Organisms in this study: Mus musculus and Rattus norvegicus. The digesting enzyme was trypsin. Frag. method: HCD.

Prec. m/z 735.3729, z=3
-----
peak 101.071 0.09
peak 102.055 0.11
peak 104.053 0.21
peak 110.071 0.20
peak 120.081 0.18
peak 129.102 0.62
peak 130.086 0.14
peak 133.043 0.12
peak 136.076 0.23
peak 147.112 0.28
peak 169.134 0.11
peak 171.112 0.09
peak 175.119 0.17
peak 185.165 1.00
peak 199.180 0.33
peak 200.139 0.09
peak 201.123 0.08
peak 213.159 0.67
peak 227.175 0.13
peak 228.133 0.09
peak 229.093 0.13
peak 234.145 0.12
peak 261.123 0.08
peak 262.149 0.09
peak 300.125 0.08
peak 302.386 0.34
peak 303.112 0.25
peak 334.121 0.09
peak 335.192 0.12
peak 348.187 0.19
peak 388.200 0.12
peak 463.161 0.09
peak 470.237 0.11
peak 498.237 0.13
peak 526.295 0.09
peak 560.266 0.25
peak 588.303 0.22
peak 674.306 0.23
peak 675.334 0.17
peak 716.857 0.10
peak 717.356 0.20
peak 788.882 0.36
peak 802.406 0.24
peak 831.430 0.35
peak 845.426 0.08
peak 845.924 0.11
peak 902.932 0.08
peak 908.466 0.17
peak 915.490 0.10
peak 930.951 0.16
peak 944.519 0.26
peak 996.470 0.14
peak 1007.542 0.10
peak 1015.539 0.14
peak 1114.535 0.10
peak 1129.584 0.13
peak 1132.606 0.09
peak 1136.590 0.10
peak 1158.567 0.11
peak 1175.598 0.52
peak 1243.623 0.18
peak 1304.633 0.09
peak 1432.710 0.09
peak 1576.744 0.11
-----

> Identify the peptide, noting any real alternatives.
{"VLMGNIGSGAEPYIKNPDSNK": "99%"}

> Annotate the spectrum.
102.055	imm(E)
104.053	imm(M)
129.102	y1-H2O
130.086	y1-NH3
136.076	imm(Y)
147.112	y1
171.112	int IG
185.165	a2
200.139	int NI-CO
213.159	b2
228.133	int NI
261.123	int PY
303.112	int MGN
348.187	y3
498.237	b5-NH3
560.266	y5
588.303	y10²⁺
674.306	y6
716.857	y13²⁺
788.882	y15²⁺
802.406	y7
845.426	y16²⁺
845.924	y16²⁺ M+1
915.490	y8
930.951	y18²⁺
996.470	y19²⁺
1158.567	y10-NH3
1175.598	y10
1304.633	y11
1432.710	y13
1576.744	y15

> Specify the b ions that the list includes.
b2.

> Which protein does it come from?
Dedicator of cytokinesis protein 10 (Dock10, Q8BZN6, Mus musculus), residues 514 to 534.

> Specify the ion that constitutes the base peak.
Peak m/z 185.165 -> a2: the first 2 residues (VL), charge 1+, minus CO.

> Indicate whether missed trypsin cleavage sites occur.
1 altogether: after K15.